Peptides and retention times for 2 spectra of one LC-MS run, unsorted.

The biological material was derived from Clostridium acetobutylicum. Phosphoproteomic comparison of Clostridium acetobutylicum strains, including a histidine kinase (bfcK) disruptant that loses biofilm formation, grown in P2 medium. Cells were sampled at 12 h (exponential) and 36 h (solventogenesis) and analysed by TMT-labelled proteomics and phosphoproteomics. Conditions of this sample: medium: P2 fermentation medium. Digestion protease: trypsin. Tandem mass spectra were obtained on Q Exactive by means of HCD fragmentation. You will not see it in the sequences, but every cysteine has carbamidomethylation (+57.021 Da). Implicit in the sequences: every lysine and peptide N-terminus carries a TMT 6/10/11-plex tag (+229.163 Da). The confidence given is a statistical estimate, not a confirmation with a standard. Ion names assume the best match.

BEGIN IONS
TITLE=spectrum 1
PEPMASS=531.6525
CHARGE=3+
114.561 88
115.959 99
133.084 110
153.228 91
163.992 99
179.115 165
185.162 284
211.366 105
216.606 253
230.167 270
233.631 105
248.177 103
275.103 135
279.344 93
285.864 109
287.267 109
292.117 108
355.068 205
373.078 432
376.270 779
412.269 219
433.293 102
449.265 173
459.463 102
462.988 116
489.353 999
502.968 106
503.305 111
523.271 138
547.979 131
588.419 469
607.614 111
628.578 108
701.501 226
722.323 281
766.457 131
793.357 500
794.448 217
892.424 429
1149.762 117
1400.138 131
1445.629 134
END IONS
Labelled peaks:
489.353 y2
376.270 y1
793.357 b5
588.419 y3
892.424 b6
722.323 b4
230.167 tag ion
701.501 y4
412.269 b2-H3PO4
794.448 b6-H3PO4
Peptide call: IS[Phospho]PDAVLVIK
Reliability: 99%
Next best: n/a
Recorded at 51.5 min

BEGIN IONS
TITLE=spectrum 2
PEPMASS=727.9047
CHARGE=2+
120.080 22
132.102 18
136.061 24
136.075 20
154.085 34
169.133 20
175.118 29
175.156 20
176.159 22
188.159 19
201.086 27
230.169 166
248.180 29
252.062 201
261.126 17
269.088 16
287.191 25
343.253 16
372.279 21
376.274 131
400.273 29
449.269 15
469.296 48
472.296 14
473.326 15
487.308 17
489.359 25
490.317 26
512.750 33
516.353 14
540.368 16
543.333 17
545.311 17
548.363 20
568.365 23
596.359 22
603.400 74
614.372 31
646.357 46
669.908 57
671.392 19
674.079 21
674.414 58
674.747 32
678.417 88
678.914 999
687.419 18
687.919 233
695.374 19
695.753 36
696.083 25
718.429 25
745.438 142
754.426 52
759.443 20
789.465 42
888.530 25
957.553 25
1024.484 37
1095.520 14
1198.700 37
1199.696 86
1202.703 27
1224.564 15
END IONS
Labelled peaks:
678.914 prec-H3PO4^2+
230.169 tag ion
376.274 y1
603.400 y3
754.426 b6-H3PO4
469.296 b3-H3PO4
789.465 y5
400.273 b2
490.317 y2
718.429 y4
888.530 y6
287.191 b1
957.553 y7-H3PO4
568.365 b4-H3PO4
372.279 a2
Peptide call: GIS[Phospho]VADLNK
Reliability: 99%
Next best: n/a
Recorded at 38.6 min